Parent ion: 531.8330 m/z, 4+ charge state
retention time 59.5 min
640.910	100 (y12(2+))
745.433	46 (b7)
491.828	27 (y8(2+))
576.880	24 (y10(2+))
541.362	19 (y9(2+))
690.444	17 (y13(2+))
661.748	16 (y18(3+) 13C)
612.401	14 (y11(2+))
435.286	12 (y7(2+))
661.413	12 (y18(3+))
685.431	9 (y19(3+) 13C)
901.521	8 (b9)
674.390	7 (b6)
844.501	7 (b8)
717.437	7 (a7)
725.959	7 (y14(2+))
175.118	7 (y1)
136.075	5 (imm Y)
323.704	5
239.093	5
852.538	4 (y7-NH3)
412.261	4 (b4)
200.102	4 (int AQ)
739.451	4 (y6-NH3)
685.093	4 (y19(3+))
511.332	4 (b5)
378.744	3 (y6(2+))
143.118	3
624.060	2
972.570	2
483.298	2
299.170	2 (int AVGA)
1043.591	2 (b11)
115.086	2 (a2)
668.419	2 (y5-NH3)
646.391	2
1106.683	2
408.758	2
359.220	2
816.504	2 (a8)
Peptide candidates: {"AALRVYAVGAAVILAQLLRR": "99%"}
Mods: none
Calculated monoisotopic mass: 2123.3055 Da
Bonds covered: 14 of 19
Protein: Polyprenol dehydrogenase (DHRSX, Q8N5I4)
Protein positions: 9-28
Protein's organism: Homo sapiens
Measured neutral mass: 2123.303 Da
Residues whose order the peaks leave open: L3-R4, A15-R19

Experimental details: Sampled organism(s): Homo sapiens. Proteins were cut into peptides with trypsin. Fragmented using HCD.